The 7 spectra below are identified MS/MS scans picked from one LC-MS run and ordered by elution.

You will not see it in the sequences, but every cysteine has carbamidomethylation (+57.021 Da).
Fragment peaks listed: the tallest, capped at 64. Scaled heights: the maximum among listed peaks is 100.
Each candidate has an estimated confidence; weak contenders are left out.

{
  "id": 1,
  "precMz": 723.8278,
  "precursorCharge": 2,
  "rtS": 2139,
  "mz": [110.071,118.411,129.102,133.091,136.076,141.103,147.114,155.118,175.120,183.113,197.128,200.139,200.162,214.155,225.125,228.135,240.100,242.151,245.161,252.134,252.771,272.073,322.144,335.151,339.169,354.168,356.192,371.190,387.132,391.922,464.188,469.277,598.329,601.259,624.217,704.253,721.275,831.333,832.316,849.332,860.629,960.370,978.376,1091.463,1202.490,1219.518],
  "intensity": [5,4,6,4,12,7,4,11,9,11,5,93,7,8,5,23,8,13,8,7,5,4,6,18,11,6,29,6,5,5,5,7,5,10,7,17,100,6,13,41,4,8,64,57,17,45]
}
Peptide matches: {"NIQLEQPCECR": "near certain, 99%"}
Error: +1.3 ppm; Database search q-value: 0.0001
Annotation: 175.12 (y1), 200.14 (a2), 214.16 (int. IQ-CO), 228.14 (b2), 242.15 (int. IQ), 335.15 (y2), 339.17 (b3-NH3), 356.19 (b3), 371.19 (int. QLE), 387.13 (int. PCE), 464.19 (y3), 469.28 (b4), 598.33 (b5), 601.26 (y9-H2O++), 624.22 (y4), 704.25 (y5-NH3), 721.28 (y5), 831.33 (y6-H2O), 832.32 (y6-NH3), 849.33 (y6), 960.37 (y7-H2O), 978.38 (y7), 1091.46 (y8), 1202.49 (y9-NH3), 1219.52 (y9)

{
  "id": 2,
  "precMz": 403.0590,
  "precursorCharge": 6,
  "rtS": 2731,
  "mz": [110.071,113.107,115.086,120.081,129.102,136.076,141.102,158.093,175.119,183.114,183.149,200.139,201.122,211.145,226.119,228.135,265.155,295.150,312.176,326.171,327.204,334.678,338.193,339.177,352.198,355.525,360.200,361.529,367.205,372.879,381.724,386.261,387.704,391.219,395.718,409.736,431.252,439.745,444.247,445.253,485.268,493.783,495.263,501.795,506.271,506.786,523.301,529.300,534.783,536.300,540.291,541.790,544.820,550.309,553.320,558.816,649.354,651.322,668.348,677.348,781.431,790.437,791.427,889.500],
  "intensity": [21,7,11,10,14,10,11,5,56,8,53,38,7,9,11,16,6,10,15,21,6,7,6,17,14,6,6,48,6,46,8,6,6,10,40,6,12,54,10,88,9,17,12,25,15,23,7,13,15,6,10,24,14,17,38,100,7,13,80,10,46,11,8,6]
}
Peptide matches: {"NLVLHSARPGAPPPQPLDLQHR": "very likely, 90%"}
Error: -1.4 ppm; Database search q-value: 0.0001
Annotation: 110.07 (imm(H)), 158.09 (y1-NH3), 175.12 (y1), 183.15 (int. PL-CO), 200.14 (a2), 211.15 (int. PL), 226.12 (int. PQ), 228.14 (b2), 295.15 (y2-NH3), 312.18 (y2), 326.17 (int. PLD), 327.20 (b3), 334.68 (y5++), 372.88 (b11+++), 391.22 (y6++), 439.75 (y7++), 495.26 (y8-NH3++), 523.30 (b10++), 550.31 (b11-NH3++), 553.32 (y4), 558.82 (b11++), 649.35 (y11++), 651.32 (y5-NH3), 668.35 (y5), 781.43 (y6)

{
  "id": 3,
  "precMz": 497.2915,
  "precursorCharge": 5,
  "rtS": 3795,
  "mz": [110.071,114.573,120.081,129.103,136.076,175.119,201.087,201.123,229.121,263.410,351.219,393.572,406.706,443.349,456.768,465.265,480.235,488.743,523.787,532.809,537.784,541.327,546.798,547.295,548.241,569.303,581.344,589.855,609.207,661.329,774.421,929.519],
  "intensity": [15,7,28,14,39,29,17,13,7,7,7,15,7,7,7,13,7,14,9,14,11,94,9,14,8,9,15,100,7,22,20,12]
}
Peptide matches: {"EVAKHPPAVYVLPPAREQLVLR": "very likely, 90%"}
Error: -0.4 ppm; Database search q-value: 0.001
Annotation: 110.07 (imm(H)), 136.08 (imm(Y)), 175.12 (y1), 201.12 (a2), 229.12 (b2), 393.57 (y10+++), 465.27 (b9++), 532.81 (y9-NH3++), 537.78 (b10-H2O++), 541.33 (y9++), 546.80 (b10++), 547.30 (b5-H2O), 581.34 (y10-NH3++), 589.86 (y10++), 929.52 (b9)

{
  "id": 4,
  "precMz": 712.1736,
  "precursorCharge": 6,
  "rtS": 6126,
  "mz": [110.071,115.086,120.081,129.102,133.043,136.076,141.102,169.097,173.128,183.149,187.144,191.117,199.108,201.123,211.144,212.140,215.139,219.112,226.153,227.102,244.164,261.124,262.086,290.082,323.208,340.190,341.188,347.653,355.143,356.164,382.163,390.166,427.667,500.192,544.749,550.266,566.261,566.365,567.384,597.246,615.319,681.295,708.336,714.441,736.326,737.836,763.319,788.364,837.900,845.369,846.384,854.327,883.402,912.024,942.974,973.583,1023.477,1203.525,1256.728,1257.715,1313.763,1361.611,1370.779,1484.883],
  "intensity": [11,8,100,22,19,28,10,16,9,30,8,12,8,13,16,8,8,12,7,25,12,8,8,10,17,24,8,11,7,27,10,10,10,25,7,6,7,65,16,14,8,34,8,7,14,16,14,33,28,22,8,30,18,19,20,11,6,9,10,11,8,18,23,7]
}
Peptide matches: {"FAAPYEGFICESDQTKPLSNQPIVTISADDKDDTANGPR": "very likely, 90%"}
Error: -0.8 ppm; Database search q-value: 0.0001
Annotation: 120.08 (imm(F)), 133.04 (imm(C(cam))), 136.08 (imm(Y)), 191.12 (a2), 219.11 (b2), 390.17 (int. PYE), 544.75 (y10++), 550.27 (b5), 615.32 (y6), 681.30 (y13++), 708.34 (a7), 736.33 (b7), 737.84 (y14++), 788.36 (y15++), 837.90 (y16++), 845.37 (y8), 883.40 (b8), 942.97 (y18++), 1203.53 (y11), 1361.61 (y13)
Probably mixed in: THTCPPCPAPELLGGPSVFLFPPKPK, charge 4, m/z 711.87; its peaks: 244.16 (y2), 500.19 (b4), 566.37 (y5), 597.25 (b5), 854.33 (b7), 973.58 (y8), 1256.73 (y11), 1313.76 (y12), 1370.78 (y13)

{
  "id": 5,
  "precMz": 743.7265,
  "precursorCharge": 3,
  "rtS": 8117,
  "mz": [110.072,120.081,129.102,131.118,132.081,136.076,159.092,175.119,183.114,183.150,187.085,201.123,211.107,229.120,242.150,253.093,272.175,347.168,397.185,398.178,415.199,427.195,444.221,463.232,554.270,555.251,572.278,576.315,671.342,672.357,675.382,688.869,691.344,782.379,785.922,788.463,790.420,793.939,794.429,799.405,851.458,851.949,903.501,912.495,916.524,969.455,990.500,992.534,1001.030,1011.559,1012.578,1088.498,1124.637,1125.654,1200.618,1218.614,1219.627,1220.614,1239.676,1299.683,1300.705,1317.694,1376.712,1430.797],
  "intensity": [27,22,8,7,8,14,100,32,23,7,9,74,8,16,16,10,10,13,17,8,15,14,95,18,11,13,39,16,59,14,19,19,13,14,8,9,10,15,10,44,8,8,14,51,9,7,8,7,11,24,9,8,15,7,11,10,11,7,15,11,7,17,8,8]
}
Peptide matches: {"EVWLDPLHDLVLQVQPGDR": "near certain, 99%"}
Error: -0.6 ppm; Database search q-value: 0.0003
Annotation: 110.07 (imm(H)), 159.09 (imm(W)), 175.12 (y1), 201.12 (a2), 211.11 (b2-H2O), 229.12 (b2), 242.15 (int. LQ), 253.09 (int. HD), 347.17 (y3), 397.19 (b3-H2O), 415.20 (b3), 427.20 (y4-NH3), 444.22 (y4), 463.23 (int. DPLH), 554.27 (y5-H2O), 555.25 (y5-NH3), 572.28 (y5), 576.32 (int. PLHDL), 671.34 (y6), 675.38 (int. PLHDLV), 688.87 (y12++), 782.38 (y7-NH3), 793.94 (y14++), 799.41 (y7), 851.46 (y15++), 912.50 (y8), 990.50 (b8), 992.53 (y17-NH3++), 1001.03 (y17++), 1011.56 (y9), 1124.64 (y10), 1200.62 (b10-H2O), 1218.61 (b10), 1219.63 (b10 13C), 1239.68 (y11), 1299.68 (b11-H2O), 1317.69 (b11), 1376.71 (y12)

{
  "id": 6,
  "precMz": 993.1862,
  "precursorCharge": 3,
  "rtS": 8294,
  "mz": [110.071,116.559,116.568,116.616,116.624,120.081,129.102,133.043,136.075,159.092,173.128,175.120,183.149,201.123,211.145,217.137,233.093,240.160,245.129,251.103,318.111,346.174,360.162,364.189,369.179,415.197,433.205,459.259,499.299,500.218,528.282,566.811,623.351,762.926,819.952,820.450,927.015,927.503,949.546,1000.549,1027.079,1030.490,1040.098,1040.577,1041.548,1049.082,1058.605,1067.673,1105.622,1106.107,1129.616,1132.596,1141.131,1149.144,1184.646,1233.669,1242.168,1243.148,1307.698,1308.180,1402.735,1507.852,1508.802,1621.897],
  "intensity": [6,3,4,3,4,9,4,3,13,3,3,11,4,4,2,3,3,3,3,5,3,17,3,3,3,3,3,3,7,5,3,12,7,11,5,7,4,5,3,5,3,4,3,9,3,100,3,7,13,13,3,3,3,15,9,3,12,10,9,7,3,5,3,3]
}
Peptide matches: {"YSIMDASLPFTINPSTGDIVISRPLNR": "near certain, 99%"}
Error: -0.4 ppm; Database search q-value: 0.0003
Annotation: 120.08 (imm(F)), 136.08 (imm(Y)), 173.13 (int. SI-CO), 175.12 (y1), 183.15 (int. LP-CO), 201.12 (int. SI), 211.15 (int. LP), 233.09 (b2-H2O), 245.13 (int. PF), 251.10 (b2), 318.11 (int. MDA), 346.17 (b3-H2O), 360.16 (int. IMD), 364.19 (b3), 459.26 (int. LPFT), 499.30 (y4), 762.93 (y14++), 819.95 (y15++), 820.45 (y15++ 13C), 927.02 (y17++), 1000.55 (y18++), 1040.58 (y19-NH3++), 1049.08 (y19++), 1067.67 (y9), 1105.62 (y20++), 1149.14 (y21++), 1184.65 (y22++), 1233.67 (y23-NH3++), 1242.17 (y23++), 1307.70 (y24++), 1507.85 (y14-NH3), 1621.90 (y15-NH3)

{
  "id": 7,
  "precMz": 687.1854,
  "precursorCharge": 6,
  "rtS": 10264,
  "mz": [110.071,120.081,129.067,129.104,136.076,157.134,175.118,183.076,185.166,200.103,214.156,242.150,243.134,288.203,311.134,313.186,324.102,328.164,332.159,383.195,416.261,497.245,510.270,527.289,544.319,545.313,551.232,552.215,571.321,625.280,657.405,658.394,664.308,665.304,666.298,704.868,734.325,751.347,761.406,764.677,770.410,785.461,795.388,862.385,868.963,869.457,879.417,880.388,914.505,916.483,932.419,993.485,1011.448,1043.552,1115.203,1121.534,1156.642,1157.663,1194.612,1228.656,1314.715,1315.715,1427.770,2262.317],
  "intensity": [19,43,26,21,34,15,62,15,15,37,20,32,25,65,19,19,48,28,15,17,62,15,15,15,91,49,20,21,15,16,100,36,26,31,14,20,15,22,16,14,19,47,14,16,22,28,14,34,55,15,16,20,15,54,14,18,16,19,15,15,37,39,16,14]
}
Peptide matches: {"QSLEASLAETEGRYCVQLSQIQAQISALEEQLQQIR": "very likely, 90%"}
Error: -1.5 ppm; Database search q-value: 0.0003
Annotation: 136.08 (imm(Y)), 175.12 (y1), 200.10 (int. QA), 214.16 (int. QL-CO), 242.15 (int. QL), 243.13 (int. LE), 288.20 (y2), 313.19 (int. IQA), 324.10 (int. YC), 328.16 (int. QAQ), 416.26 (y3), 527.29 (y4-NH3), 544.32 (y4), 657.41 (y5), 785.46 (y6), 868.96 (y15-H2O++), 869.46 (y15-NH3++), 914.51 (y7), 1043.55 (y8), 1156.64 (y9), 1314.72 (y11), 1315.72 (y11 13C), 1427.77 (y12)

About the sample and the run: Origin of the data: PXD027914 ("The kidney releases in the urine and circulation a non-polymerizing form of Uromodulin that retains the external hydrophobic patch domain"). Origin (species): Homo sapiens. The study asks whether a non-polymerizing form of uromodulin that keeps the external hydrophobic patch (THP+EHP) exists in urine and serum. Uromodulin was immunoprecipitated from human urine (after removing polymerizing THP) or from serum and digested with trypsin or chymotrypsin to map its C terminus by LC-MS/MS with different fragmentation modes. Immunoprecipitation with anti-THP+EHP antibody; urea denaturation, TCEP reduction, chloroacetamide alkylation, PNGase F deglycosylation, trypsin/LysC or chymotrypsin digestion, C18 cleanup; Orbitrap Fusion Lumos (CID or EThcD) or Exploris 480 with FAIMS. Recorded for this sample: material: urine; method: Orbitrap Exploris 480, FAIMS 3 compensation voltages, 180 min gradient. Proteolysis: trypsin. Peptides were fragmented with HCD.